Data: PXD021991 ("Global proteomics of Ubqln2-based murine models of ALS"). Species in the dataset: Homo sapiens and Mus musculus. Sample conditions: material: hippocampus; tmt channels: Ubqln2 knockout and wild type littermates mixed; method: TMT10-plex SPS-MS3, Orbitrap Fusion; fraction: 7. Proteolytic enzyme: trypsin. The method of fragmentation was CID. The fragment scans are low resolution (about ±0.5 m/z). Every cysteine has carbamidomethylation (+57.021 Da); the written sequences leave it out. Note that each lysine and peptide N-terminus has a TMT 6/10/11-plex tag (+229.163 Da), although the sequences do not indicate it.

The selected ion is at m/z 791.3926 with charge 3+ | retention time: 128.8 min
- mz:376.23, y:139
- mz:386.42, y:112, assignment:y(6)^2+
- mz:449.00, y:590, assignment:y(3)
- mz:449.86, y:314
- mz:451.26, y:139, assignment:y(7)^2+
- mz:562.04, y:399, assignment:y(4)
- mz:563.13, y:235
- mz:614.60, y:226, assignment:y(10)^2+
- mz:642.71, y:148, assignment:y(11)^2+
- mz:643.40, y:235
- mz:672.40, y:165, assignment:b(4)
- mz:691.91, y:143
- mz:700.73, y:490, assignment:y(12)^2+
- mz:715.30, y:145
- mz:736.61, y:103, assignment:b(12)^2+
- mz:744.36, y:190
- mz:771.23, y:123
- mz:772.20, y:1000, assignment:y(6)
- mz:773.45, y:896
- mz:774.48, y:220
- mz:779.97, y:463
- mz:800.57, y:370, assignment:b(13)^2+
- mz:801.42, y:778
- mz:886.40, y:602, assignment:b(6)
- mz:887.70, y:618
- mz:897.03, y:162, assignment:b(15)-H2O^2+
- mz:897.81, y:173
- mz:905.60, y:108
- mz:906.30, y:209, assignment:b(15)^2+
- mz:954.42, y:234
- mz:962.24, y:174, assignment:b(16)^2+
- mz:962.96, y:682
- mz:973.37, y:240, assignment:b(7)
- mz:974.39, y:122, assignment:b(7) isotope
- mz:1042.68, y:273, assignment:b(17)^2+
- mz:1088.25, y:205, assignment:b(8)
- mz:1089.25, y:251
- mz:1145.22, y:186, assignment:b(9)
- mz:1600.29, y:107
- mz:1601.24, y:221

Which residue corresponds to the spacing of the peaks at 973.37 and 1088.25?
The peaks are 114.88 apart, matching aspartate (D) with residue mass 115.03.

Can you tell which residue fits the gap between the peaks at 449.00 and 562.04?
The gap is 113.04, which matches leucine or isoleucine (L/I), residue mass 113.08.

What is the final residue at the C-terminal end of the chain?
Arginine [R].

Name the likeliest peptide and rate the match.
SIELDVSDGPDNEPILCNR (confident, 99%)

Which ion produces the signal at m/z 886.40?
That's b(6) at m/z 886.40, in other words the first 6 residues (SIELDV), charge 1+.

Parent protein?
Inactive phospholipase C-like protein 1 (Plcl1, Q3USB7, Mus musculus), residues 442 to 460.

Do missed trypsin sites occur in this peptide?
Missed cleavages: none.